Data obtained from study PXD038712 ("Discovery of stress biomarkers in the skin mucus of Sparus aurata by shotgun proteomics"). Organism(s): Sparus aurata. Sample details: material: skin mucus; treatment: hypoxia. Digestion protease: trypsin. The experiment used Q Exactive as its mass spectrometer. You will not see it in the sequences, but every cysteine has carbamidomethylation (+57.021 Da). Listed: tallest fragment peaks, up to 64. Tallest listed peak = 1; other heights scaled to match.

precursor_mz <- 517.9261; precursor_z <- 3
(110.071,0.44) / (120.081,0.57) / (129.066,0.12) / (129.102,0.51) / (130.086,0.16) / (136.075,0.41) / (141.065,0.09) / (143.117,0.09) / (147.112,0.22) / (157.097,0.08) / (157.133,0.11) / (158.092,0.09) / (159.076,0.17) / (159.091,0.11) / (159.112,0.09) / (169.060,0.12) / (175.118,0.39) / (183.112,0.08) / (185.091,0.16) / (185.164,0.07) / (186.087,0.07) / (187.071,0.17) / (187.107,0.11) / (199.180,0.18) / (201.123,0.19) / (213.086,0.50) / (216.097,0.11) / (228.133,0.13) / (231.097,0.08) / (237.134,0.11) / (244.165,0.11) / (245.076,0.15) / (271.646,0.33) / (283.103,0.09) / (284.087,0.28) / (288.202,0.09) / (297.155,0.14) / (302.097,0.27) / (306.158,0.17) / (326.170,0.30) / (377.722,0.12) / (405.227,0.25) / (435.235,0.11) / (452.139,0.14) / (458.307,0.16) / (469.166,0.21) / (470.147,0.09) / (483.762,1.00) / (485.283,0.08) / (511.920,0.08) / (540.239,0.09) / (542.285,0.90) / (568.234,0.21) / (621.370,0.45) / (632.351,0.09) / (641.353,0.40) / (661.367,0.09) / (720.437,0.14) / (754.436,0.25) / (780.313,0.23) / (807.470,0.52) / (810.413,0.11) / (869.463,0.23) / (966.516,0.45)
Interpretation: QGDEGVPDLVHVMR - 0.99
Modifications: none | Formula: C65H106N20O22S | Precursor mass error: +3.4 ppm | Cleavages seen: 9 of 13 | Protein match: Protein phosphatase 1A (PPM1A, A0A671WF98) | Location: 324-337 | Organism: Sparus aurata | Residues whose order the peaks leave open: Q1-G2, D3-V6
Fragment ions:
m/z 483.762: y8^2+
m/z 542.285: y4
m/z 129.102: internal GV-28
m/z 213.086: internal PD
m/z 966.516: y8
m/z 110.071: immonium H
m/z 641.353: y5
m/z 175.118: y1
m/z 271.646: y4^2+
m/z 326.170: internal PDL
m/z 284.087: b3-17
m/z 302.097: internal GDE
m/z 754.436: y6
m/z 405.227: y3
m/z 869.463: y7
m/z 780.313: b8-18
m/z 469.166: b5-18
m/z 568.234: b6-18
m/z 159.076: internal EG-28
m/z 306.158: y2
m/z 187.071: internal EG
m/z 185.091: internal PD-28
m/z 245.076: internal DE
m/z 377.722: y6^2+
m/z 169.060: b2-17
m/z 435.235: y7^2+
m/z 237.134: internal VH
m/z 283.103: b3-18
m/z 470.147: b5-17
m/z 158.092: a2
m/z 661.367: internal PDLVHV
m/z 511.920: prec-18^3+
m/z 157.097: internal GV
m/z 186.087: b2